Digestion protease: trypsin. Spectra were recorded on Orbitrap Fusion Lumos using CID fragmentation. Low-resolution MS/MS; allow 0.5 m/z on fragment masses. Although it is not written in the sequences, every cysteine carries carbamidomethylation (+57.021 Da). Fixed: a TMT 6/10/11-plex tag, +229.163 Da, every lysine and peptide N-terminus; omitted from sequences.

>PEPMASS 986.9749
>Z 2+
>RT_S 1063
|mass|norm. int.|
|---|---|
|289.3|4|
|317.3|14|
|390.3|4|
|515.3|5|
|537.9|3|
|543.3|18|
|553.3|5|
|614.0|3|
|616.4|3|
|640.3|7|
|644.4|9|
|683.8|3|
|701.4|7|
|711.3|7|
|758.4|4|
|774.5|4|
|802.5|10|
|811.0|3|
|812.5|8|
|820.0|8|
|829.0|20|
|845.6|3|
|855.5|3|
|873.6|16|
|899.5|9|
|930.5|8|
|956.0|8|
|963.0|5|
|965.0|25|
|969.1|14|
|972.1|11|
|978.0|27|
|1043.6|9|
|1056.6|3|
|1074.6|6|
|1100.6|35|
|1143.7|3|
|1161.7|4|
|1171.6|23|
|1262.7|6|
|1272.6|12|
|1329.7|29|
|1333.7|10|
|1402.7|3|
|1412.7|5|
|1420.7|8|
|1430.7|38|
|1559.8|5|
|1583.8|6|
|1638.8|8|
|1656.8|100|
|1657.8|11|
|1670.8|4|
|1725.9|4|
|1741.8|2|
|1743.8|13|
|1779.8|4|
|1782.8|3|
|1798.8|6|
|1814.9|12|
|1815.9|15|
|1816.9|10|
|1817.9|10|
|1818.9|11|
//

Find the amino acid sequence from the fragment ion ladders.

Precursor: m/z 986.9749; charge: 2+; neutral mass: 1971.935 Da.

Start at 19.018 (water plus a proton) and follow the y series from the C-terminus:
y ion 390.3: +371.3 = residues left unassigned
y ion 553.3: +163.0 = Y
y ion 640.3: +87.0 = S
y ion 711.3: +71.0 = A
y ion 812.5: +101.2 = T
y ion 899.5: +87.0 = S
y ion 1043.6: +144.1 = a gap, perhaps G + S
y ion 1100.6: +57.0 = G
y ion 1171.6: +71.0 = A
y ion 1272.6: +101.0 = T
y ion 1329.7: +57.1 = G
y ion 1430.7: +101.0 = T
y ion 1559.8: +129.1 = E
y ion 1656.8: +97.0 = P
Whole peptide (MH+) minus the last y ion: 316.1 = S with the terminal +229.16

The b-ion series, read from the N-terminus, with a start of 1.007 (one proton):
b1 317.3: +316.3 = S with the terminal +229.16
b3 543.3: +226.0 = a gap, perhaps E + P, or L/I + L/I
b4 644.4: +101.1 = T
b5 701.4: +57.0 = G
b6 802.5: +101.1 = T
b7 873.6: +71.1 = A
b8 930.5: +56.9 = G
b10 1074.6: +144.1 = a gap, perhaps G + S
b11 1161.7: +87.1 = S
b12 1262.7: +101.0 = T
b13 1333.7: +71.0 = A
b14 1420.7: +87.0 = S
b15 1583.8: +163.1 = Y
b16 1670.8: +87.0 = S
b17 1741.8: +71.0 = A
b18 1798.8: +57.0 = G
Step from the last b ion to MH+ less water: 156.1 = R

These singly charged ions give only part of the sequence: SPETGTAG[144.1]STASYSAGR.

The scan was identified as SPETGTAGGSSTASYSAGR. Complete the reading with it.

144.1: GS, 144.053 by calculation
Calculated mass 1971.934 Da; observed 1971.935 Da.

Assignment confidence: firm
Matched peaks: a1 at 289.3 | b1 at 317.3 | y4 at 390.3 | a3 at 515.3 | b3 at 543.3 | y5 at 553.3 | a4 at 616.4 | y6 at 640.3 | b4 at 644.4 | b5 at 701.4 | y7 at 711.3 | a6 at 774.5 | b6 at 802.5 | y8 at 812.5 | y18-H2O 2+ at 820.0 | y18 2+ at 829.0 | a7 at 845.6 | b7-H2O at 855.5 | b7 at 873.6 | y9 at 899.5 | b8 at 930.5 | prec-H2O 2+ at 978.0 | y11 at 1043.6 | b10-H2O at 1056.6 | b10 at 1074.6 | y12 at 1100.6 | b11-H2O at 1143.7 | b11 at 1161.7 | y13 at 1171.6 | b12 at 1262.7 | y14 at 1272.6 | y15 at 1329.7 | b13 at 1333.7 | b14-H2O at 1402.7 | y16-H2O at 1412.7 | b14 at 1420.7 | y16 at 1430.7 | y17 at 1559.8 | b15 at 1583.8 | y18-H2O at 1638.8 | y18 at 1656.8 | y18 isotope at 1657.8 | b16 at 1670.8 | b17 at 1741.8 | b18 at 1798.8